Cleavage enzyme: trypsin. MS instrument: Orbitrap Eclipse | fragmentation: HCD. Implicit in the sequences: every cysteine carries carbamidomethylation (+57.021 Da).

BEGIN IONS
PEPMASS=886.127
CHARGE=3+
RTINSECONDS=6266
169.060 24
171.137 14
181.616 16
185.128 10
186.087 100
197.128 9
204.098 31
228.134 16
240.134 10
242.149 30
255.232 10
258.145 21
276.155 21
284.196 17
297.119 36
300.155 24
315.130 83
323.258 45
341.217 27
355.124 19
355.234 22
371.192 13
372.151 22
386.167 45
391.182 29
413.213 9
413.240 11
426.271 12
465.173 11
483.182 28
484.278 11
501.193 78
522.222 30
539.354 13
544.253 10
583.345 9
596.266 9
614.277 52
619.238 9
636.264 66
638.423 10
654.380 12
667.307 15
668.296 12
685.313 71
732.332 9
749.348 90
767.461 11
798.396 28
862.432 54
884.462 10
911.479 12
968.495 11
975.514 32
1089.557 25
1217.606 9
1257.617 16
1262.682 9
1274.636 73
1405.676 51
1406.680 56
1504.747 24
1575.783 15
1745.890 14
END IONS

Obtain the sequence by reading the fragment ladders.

A neutral mass of 2655.359 Da follows from the precursor at m/z 886.127 with charge 3+.

From a start of water plus a proton (19.018), the y ions read from the C-terminal end:
y2 276.155: +257.137 = a gap consistent with E + K, or R + T
y3 391.182: +115.027 = D
y4 522.222: +131.040 = M
y5 636.264: +114.042 = N
y6 749.348: +113.084 = L/I
y7 862.432: +113.084 = L/I
y8 975.514: +113.082 = L/I
y9 1089.557: +114.043 = N
y10 1217.606: +128.049 = Q
y11 1274.636: +57.030 = G
y12 1405.676: +131.040 = M
y13 1504.747: +99.071 = V
y14 1575.783: +71.036 = A
y16 1745.890: +170.107 = a gap consistent with A + V, or G + L/I
The last y ion falls 910.48 short of MH+, which corresponds to residues left unassigned

b ions read from the N-terminal end; the starting point is a proton (1.007):
b? 315.130: +314.123 = a gap consistent with Q + W
b? 386.167: +71.037 = A
b? 501.193: +115.026 = D
b? 614.277: +113.084 = L/I
b? 685.313: +71.036 = A
b? 798.396: +113.083 = L/I
b? 911.479: +113.083 = L/I
b? 968.495: +57.016 = G

b 968.495 plus y 1575.783 differs from the neutral mass plus two protons by 113.10 = L/I

The steps fix (314.123 Da)ADLALLGLAVMGQNLLLNMD(257.137 Da), where a mass stands for residues that they leave open. Any L could be I.

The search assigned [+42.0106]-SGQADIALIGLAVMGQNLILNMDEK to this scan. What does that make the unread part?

The gap of 314.123 is [+42.0106]-SGQ, calculated 314.123.
The gap of 257.137 is EK, calculated 257.138.
Peptide mass: 2655.361 Da (calculated).

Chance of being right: 0.99
Fragment ions: 169.06 -> b2-H2O, 185.13 -> int. IA, 186.09 -> int. GQ, 228.13 -> int. NL, 242.15 -> int. GLA, 258.15 -> y2-H2O, 276.16 -> y2, 284.20 -> int. LIG, 297.12 -> b3-H2O, 300.16 -> int. ADI, 315.13 -> b3, 341.22 -> int. NLI, 355.23 -> int. ALIG, 371.19 -> int. ADIA, 372.15 -> int. GQAD, 386.17 -> b4, 391.18 -> y3, 413.21 -> int. GQNL, 413.24 -> int. DIAL, 483.18 -> b5-H2O, 501.19 -> b5, 522.22 -> y4, 596.27 -> b6-H2O, 614.28 -> b6, 619.24 -> y5-NH3, 636.26 -> y5, 667.31 -> b7-H2O, 685.31 -> b7, 749.35 -> y6, 798.40 -> b8, 862.43 -> y7, 911.48 -> b9, 968.50 -> b10, 975.51 -> y8, 1089.56 -> y9, 1217.61 -> y10, 1257.62 -> y11-NH3, 1274.64 -> y11, 1405.68 -> y12, 1406.68 -> y12 iso1, 1504.75 -> y13, 1575.78 -> y14, 1745.89 -> y16